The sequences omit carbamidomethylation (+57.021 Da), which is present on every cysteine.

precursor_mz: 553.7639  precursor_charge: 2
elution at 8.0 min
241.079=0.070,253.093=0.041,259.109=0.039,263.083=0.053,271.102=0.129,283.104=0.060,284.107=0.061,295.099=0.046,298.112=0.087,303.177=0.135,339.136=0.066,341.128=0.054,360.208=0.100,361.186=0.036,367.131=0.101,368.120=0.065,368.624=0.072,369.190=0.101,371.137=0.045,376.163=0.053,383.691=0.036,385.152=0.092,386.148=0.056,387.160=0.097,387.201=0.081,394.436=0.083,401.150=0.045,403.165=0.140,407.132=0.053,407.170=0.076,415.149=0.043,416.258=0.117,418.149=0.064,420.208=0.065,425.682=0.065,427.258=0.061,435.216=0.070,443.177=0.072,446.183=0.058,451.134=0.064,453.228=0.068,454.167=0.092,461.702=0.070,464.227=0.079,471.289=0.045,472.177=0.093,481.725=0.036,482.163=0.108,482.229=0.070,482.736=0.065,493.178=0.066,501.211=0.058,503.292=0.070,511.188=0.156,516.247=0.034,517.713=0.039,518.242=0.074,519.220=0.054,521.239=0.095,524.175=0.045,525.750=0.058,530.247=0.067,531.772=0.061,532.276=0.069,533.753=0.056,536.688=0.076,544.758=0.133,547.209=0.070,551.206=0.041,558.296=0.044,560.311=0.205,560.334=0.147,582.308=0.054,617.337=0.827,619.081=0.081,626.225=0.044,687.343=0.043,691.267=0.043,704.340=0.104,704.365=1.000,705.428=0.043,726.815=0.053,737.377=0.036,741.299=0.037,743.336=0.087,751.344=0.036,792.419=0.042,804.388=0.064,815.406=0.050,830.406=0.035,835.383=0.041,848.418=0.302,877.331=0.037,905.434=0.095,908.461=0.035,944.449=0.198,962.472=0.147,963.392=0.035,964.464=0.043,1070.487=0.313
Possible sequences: {"WSELSEEAR": 0.45}
Fragment matches:
y6 704.365
b3 403.165
b4 516.247
y6-NH3 687.343
b3-H2O 385.152
p-H2O²⁺ 544.758

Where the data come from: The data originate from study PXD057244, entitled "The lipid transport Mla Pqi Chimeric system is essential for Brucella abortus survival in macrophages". The material is from Brucella abortus. The digest was prepared with trypsin. Source instrument: timsTOF Pro.